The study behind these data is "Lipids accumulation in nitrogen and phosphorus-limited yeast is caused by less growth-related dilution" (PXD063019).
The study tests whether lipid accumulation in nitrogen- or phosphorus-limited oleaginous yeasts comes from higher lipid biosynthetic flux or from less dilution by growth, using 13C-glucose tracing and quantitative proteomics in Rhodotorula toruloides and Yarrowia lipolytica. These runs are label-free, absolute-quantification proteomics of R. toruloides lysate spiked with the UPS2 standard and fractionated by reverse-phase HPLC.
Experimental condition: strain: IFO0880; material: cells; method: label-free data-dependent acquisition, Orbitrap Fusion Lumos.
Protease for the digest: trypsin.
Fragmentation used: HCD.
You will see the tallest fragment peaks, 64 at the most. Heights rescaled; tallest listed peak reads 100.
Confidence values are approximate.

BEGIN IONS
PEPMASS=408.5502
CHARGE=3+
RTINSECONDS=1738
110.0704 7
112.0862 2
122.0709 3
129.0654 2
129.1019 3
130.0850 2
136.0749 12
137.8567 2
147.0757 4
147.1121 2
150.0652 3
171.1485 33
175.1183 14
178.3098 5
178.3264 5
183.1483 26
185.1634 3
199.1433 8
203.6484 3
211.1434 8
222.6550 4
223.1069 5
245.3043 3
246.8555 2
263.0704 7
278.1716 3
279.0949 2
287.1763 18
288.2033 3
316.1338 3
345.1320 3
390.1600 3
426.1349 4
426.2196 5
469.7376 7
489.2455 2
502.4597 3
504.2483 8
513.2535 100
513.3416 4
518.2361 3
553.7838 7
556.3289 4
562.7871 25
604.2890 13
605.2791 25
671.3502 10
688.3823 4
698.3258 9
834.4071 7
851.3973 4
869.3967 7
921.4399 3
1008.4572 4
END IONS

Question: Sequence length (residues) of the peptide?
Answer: It contains 10 residues.

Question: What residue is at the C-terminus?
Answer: Residue: arginine (R).

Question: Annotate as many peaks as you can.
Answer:
m/z 112.0862: Imm-R-NH3
m/z 136.0749: Imm-Y
m/z 171.1485: a2
m/z 175.1183: y1
m/z 199.1433: b2
m/z 222.6550: y3 2+
m/z 278.1716: y4-H2O 2+
m/z 279.0949: int YD
m/z 287.1763: y4 2+
m/z 426.2196: y6 2+
m/z 469.7376: y7 2+
m/z 504.2483: y8-H2O 2+
m/z 513.2535: y8 2+
m/z 553.7838: y9-H2O 2+
m/z 562.7871: y9 2+
m/z 671.3502: y5-NH3
m/z 834.4071: y6-NH3
m/z 921.4399: y7-NH3

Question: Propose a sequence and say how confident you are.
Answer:
* VVSSYDELRR | firm

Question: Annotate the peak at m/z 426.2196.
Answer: m/z 426.2196 represents y6 2+, namely the last 6 residues (YDELRR), charge 2+.